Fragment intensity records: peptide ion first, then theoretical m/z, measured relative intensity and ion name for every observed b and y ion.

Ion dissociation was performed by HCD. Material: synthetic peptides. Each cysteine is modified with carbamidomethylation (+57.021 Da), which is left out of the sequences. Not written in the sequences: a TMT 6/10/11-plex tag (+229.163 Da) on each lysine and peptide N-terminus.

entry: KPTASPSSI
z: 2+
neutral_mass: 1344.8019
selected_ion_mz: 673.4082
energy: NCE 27
Mz: [219.134, 306.166, 403.219, 428.786, 472.302, 490.251, 520.829, 564.345, 587.428, 607.861, 759.388, 785.529, 856.566, 943.598, 1127.682]
relInt: [8, 2, 55, 16, 58, 12, 3, 55, 55, 100, 30, 2, 12, 35, 3]
ann: ["y2", "y3", "y4", "b4^2", "b5^2", "y5", "b6^2", "b7^2", "b1", "b8^2", "y8", "b3", "b4", "b5", "b7"]

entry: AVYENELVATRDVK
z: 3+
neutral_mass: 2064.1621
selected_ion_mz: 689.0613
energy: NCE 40
Mz: [301.207, 373.740, 376.276, 400.276, 424.264, 459.782, 475.344, 509.316, 563.339, 565.858, 590.371, 630.380, 687.401, 692.382, 738.406, 751.922, 795.920, 806.425, 833.454, 845.454, 847.520, 882.988, 918.557, 935.467, 1017.625, 1048.551, 1130.709, 1147.620, 1218.657, 1259.752, 1319.704, 1373.795, 1502.838, 1590.833, 1665.901]
relInt: [100, 4, 55, 75, 3, 8, 74, 5, 46, 33, 40, 5, 20, 61, 6, 11, 22, 59, 29, 5, 6, 22, 27, 95, 12, 35, 11, 12, 10, 6, 2, 10, 7, 2, 6]
ann: ["b1", "y4^2", "y1", "b2", "y5^2", "y6^2", "y2", "y7^2", "b3", "y8^2", "y3", "y9^2", "y10^2", "b4", "b11^2", "y11^2", "b12^2", "b5", "y12^2", "b13^2", "y5", "y13^2", "y6", "b6", "y7", "b7", "y8", "b8", "b9", "y9", "b10", "y10", "y11", "b12", "y12"]

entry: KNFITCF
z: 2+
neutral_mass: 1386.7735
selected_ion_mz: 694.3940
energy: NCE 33
Mz: [166.086, 326.117, 427.165, 481.315, 531.839, 587.428, 611.855, 701.471, 848.539, 961.624, 1062.671]
relInt: [3, 34, 12, 100, 73, 11, 40, 11, 20, 20, 9]
ann: ["y1", "y2", "y3", "b4^2", "b5^2", "b1", "b6^2", "b2", "b3", "b4", "b5"]

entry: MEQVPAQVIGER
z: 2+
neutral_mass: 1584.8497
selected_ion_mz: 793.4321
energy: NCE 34
Mz: [175.119, 304.162, 351.201, 361.211, 474.267, 490.253, 573.336, 618.312, 701.394, 717.380, 772.431, 814.433, 869.484, 885.470, 968.552, 1013.529, 1096.611, 1112.597, 1225.681, 1411.745]
relInt: [46, 2, 2, 29, 10, 44, 6, 82, 3, 100, 9, 1, 87, 11, 17, 19, 18, 12, 22, 8]
ann: ["y1", "y2", "y6^2", "b1", "y4", "b2", "y5", "b3", "y6", "b4", "y7", "b5", "y8", "b6", "y9", "b7", "y10", "b8", "b9", "b11"]

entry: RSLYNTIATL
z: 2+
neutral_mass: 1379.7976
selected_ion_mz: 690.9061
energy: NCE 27
Mz: [132.102, 233.150, 304.187, 386.271, 432.250, 482.774, 539.316, 574.835, 586.387, 625.359, 749.451, 863.494, 964.541, 1077.625, 1148.662]
relInt: [2, 22, 5, 2, 2, 19, 54, 100, 1, 85, 2, 2, 4, 10, 12]
ann: ["y1", "y2", "y3", "b1", "b5^2", "b6^2", "b7^2", "b8^2", "b3", "b9^2", "b4", "b5", "b6", "b7", "b8"]

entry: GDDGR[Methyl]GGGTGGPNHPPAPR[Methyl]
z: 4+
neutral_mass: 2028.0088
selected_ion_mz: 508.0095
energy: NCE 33
Mz: [189.135, 227.642, 276.169, 286.187, 344.698, 357.224, 402.219, 454.277, 478.757, 493.569, 504.931, 508.752, 517.246, 525.920, 537.262, 543.273, 551.330, 565.773, 614.299, 614.813, 643.323, 671.321, 688.389, 739.850, 1341.635]
relInt: [2, 5, 63, 1, 4, 2, 5, 40, 2, 19, 18, 27, 20, 2, 2, 2, 72, 22, 3, 2, 2, 100, 1, 21, 2]
ann: ["y1", "y4^2", "y5^2", "y2", "y6^2", "y3", "b2", "y4", "y9^2", "b14^3", "y16^3", "b9^2", "b3", "b15^3", "b10^2", "y17^3", "y5", "b11^2", "b12^2", "y13^2", "y14^2", "b13^2", "y6", "b14^2", "b13"]

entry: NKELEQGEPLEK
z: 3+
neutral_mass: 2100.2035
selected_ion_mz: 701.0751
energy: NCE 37
Mz: [344.213, 351.239, 358.231, 376.276, 415.760, 472.302, 505.318, 536.824, 600.853, 618.402, 629.364, 693.885, 715.455, 742.411, 798.953, 830.514, 844.498, 863.475, 879.506, 901.519, 943.598, 1029.578, 1072.640, 1158.620, 1200.699, 1257.720, 1271.704, 1386.763, 1400.747]
relInt: [6, 5, 16, 36, 36, 20, 39, 46, 35, 21, 42, 79, 100, 13, 6, 8, 6, 5, 2, 18, 4, 6, 13, 5, 5, 5, 3, 12, 1]
ann: ["b1", "b2^2", "y4^2", "y1", "b3^2", "b4^2", "y2", "b5^2", "b6^2", "y3", "b7^2", "b8^2", "y4", "b9^2", "b10^2", "b3", "y5", "b11^2", "y11^2", "y6", "b4", "y7", "b5", "y8", "b6", "b7", "y9", "b8", "y10"]

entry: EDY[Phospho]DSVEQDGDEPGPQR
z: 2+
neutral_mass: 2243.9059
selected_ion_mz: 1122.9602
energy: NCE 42
Mz: [175.119, 359.213, 400.230, 457.252, 474.240, 554.305, 683.347, 717.269, 832.296, 855.396, 919.328, 970.422, 1018.397, 1098.481, 1147.439, 1227.524, 1390.525, 1413.624]
relInt: [18, 22, 7, 6, 42, 100, 50, 6, 27, 34, 12, 4, 5, 5, 7, 4, 4, 9]
ann: ["y1", "b1", "y3", "y4", "b2", "y5", "y6", "b3", "b4", "y8", "b5", "y9", "b6", "y10", "b7", "y11", "b9", "y13"]